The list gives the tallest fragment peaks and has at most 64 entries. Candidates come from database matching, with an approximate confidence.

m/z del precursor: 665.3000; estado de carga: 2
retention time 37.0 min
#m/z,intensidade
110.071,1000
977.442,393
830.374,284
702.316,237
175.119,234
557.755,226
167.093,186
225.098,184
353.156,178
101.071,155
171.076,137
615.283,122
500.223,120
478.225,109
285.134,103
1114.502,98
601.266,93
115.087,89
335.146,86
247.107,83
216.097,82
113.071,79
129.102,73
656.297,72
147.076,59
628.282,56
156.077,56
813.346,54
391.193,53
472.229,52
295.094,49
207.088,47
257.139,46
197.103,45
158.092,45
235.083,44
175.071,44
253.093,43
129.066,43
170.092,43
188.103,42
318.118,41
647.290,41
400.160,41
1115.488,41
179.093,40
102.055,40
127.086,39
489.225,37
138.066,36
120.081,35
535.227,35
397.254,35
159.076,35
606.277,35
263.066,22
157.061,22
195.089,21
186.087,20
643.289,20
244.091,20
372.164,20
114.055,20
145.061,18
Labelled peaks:
ion	m/z
a1	101.071
imm(E)	102.055
imm(H)	110.071
imm(F)	120.081
b1	129.066
internal SS-CO	147.076
internal SS-H2O	157.061
y1-NH3	158.092
internal SS	175.071
y1	175.119
a2	188.103
internal SH-CO	197.103
internal SH-H2O	207.088
b2	216.097
internal SH	225.098
internal HF-CO	257.139
internal HF	285.134
b3-H2O	335.146
b3	353.156
internal SHF	372.164
y3	391.193
a4	472.229
y4	478.225
y8²⁺	489.225
b4	500.223
y9²⁺	557.755
y10²⁺	601.266
y5	615.283
b5	628.282
prec-H2O²⁺	656.297
y6	702.316
y7-NH3	813.346
y7	830.374
y8	977.442
y9	1114.502
Likeliest peptide: (cam)-ASHFQSHSSER (fairly confident)
Mods: carbamidomethylation on the N-terminus
Elemental formula: C54H80N20O20
Monoisotopic mass: 1328.5858 Da
Precursor error: -0.2 ppm
Matched intensity: 76%
Bond coverage: 9 of 10
Organism: Homo sapiens
Order taken from the database: S9-E10

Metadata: Organism(s): Homo sapiens. Sample details: material: skin stratum corneum (tape strip); clinical group: normal skin. Proteolysis was carried out with trypsin. Fragmentation was carried out by HCD, with Q Exactive as the instrument.